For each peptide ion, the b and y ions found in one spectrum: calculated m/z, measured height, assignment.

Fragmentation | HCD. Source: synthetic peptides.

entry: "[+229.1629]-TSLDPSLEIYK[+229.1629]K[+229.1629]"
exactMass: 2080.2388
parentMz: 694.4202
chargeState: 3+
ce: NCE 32
mz_values: [331.2179,367.2704,376.2757,418.2499,448.8021,505.3441,531.3340,569.8654,626.4075,646.3609,669.9235,718.4499,733.5336,775.9633,830.4457,832.5054,853.4925,876.0214,896.5970,943.5298,1009.6810,1072.5724,1138.7236,1185.6565,1435.8925]
intensity_values: [5,2,8,4,5,13,4,4,3,62,2,100,4,5,4,3,5,6,7,2,3,5,2,1,2]
assignment: ["b1","y2++","y1","b2","y3++","y4++","b3","y5++","y6++","b4","y7++","y8++","y2","y9++","b6","y10++","b11++","y11++","y3","b7","y4","b8","y5","b9","y8"]

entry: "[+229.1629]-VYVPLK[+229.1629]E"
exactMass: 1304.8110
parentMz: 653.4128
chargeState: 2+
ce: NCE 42
mz_values: [329.2386,358.2312,492.3019,505.3183,579.8862,591.3704,618.4024,715.4551,801.5072,814.5236,977.5869]
intensity_values: [72,1,100,27,3,50,8,100,4,10,7]
assignment: ["b1","y4++","b2","y2","b6++","b3","y3","y4","b5","y5","y6"]

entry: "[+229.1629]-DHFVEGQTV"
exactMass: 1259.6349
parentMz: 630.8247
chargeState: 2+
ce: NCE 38
mz_values: [110.0706,118.0863,219.1339,345.1971,364.7001,429.2214,457.7321,482.2561,521.7614,572.2852,629.3245,728.3929,857.4355,914.4570,1042.5155]
intensity_values: [1,8,32,20,31,45,25,100,9,2,81,40,22,17,6]
assignment: ["H immonium","y1","y2","b1","b4++","b5++","b6++","b2","b7++","b8++","b3","b4","b5","b6","b7"]

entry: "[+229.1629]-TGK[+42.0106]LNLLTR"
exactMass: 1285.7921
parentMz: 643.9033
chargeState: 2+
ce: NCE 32
mz_values: [175.1190,276.1666,331.2179,336.2181,388.2393,389.2507,393.2396,449.7816,450.2873,502.3347,556.8475,558.3448,616.3777,671.4290,729.4617,785.4719,898.5559,899.5673,956.5887,1011.6400,1112.6876]
intensity_values: [100,19,51,11,12,10,26,80,25,9,19,45,23,33,21,63,75,31,58,55,37]
assignment: ["y1","y2","b1","b4++","b2","y3","b5++","b6++","y7++","y4","b8++","b3","y5","b4","y6","b5","b6","y7","y8","b7","b8"]

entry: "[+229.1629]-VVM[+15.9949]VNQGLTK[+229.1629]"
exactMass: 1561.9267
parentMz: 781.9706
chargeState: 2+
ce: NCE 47
mz_values: [329.2386,376.2757,428.3070,477.3234,575.3424,590.4075,647.4290,775.4875,889.5305,988.5989]
intensity_values: [100,39,54,26,6,6,15,4,5,2]
assignment: ["b1","y1","b2","y2","b3","y3","y4","y5","y6","y7"]

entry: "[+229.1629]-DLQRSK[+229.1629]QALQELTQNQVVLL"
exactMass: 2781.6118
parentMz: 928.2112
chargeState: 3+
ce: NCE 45
mz_values: [132.1019,245.1860,345.1971,371.7241,458.2812,586.3398,593.8691,657.8983,693.4169,742.4409,749.9589,813.4828,813.9882,829.4730,878.5095,935.0516,985.5754,1049.6046,1106.6261]
intensity_values: [2,8,100,1,54,25,5,9,13,3,13,2,20,2,27,7,3,2,6]
assignment: ["y1","y2","b1","b4++","b2","b3","b6++","b7++","b8++","b4","b9++","y7","b10++","b5","b11++","b12++","b13++","b14++","b15++"]

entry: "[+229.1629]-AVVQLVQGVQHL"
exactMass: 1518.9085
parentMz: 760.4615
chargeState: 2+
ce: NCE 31
mz_values: [269.1608,301.2073,397.2194,400.2757,496.2878,499.3441,553.3093,627.4027,694.9142,740.4868,780.4363,839.5552,893.5203,967.6138,1021.5789,1024.6353,1120.6473,1123.7036,1219.7157,1251.7622]
intensity_values: [100,13,19,19,4,18,16,29,38,48,5,44,2,19,2,20,3,26,2,26]
assignment: ["y2","b1","y3","b2","y4","b3","y5","b4","b11++","b5","y7","b6","y8","b7","y9","b8","y10","b9","y11","b10"]

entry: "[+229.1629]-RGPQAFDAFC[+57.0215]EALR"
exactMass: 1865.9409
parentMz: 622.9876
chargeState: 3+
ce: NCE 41
mz_values: [175.1190,193.6393,222.1500,270.6764,288.2030,334.7057,359.2401,370.2242,386.2713,443.2928,443.7585,488.2827,501.2719,536.7905,540.3455,610.3247,648.3134,668.4041,690.3400,712.8350,739.4412,741.3457,754.8613,790.3799,795.3818,846.9219,866.4189,886.5096,981.4459,1001.5366,1072.5737,1128.5143,1199.5514,1219.6421,1327.6100,1424.6627,1481.6842]
intensity_values: [52,5,3,8,5,18,21,11,5,1,6,12,100,39,19,19,30,6,9,1,6,3,12,2,19,2,40,2,22,14,6,10,6,3,1,2,2]
assignment: ["y1","b1++","b2++","b3++","y2","b4++","y3","b5++","b1","b2","b6++","y4","b7++","b8++","b3","b9++","y5","b4","b10++","y12++","b5","y13++","b11++","b12++","y6","b13++","y7","b6","y8","b7","b8","y9","y10","b9","y11","y12","y13"]

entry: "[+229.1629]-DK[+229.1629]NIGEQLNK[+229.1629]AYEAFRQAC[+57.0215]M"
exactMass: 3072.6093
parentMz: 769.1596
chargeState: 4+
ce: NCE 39
mz_values: [150.0583,310.0890,345.1971,351.7312,408.7526,465.2946,493.8054,558.3267,610.0347,622.3560,633.7137,665.2858,678.8980,688.0682,731.0824,735.9195,754.7614,802.3998,803.7842,812.3542,816.4980,859.4212,883.3913,910.4804,915.9633,1012.4339,1073.0245,1115.6461,1175.4972,1243.7047,1246.5343]
intensity_values: [6,36,64,13,66,34,31,57,32,100,36,6,48,15,41,26,29,11,14,10,15,14,35,12,8,19,13,9,36,9,34]
assignment: ["y1","y2","b1","b2++","b3++","b4++","b5++","b6++","b10+++","b7++","b11+++","y5","b8++","b12+++","b13+++","b9++","b14+++","y11++","b15+++","y6","b3","y12++","y7","y19+++","y13++","y8","y16++","b6","y9","b7","y10"]

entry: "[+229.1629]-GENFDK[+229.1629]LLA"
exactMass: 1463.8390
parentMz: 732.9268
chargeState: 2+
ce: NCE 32
mz_values: [287.1917,416.2343,530.2772,575.3188,631.8609,673.4810,677.3456,688.4030,788.5079,792.3726,935.5764,1049.6193]
intensity_values: [7,19,6,42,95,47,5,100,3,38,2,5]
assignment: ["b1","b2","b3","b6++","b7++","y4","b4","b8++","y5","b5","y6","y7"]